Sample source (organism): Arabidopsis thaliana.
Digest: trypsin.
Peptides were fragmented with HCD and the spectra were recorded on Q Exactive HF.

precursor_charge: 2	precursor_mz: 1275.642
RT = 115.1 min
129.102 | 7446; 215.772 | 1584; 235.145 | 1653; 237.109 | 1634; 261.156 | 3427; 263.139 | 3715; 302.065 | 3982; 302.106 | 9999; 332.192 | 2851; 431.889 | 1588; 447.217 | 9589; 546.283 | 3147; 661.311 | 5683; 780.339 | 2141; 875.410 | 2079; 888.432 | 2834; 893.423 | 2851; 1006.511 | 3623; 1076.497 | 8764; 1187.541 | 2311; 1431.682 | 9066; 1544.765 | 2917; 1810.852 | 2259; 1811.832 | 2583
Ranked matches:
#1 VYLSSDDLLLNLQGMNLDVDAKN (confidence 0.99)
Modified residues: none
Formula: C110H180N28O39S
Cleavages seen: 12 of 22
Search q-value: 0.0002
Neutral mass: 2549.269 Da
Explained peaks: 447.217 = y4, 1431.682 = y13, 1076.497 = y10, 661.311 = y6, 263.139 = b2, 1006.511 = b9, 261.156 = y2, 546.283 = y5, 1544.765 = y14, 332.192 = y3, 893.423 = b8, 888.432 = y8, 1187.541 = y11-NH3, 780.339 = b7, 875.410 = b8-H2O, 235.145 = a2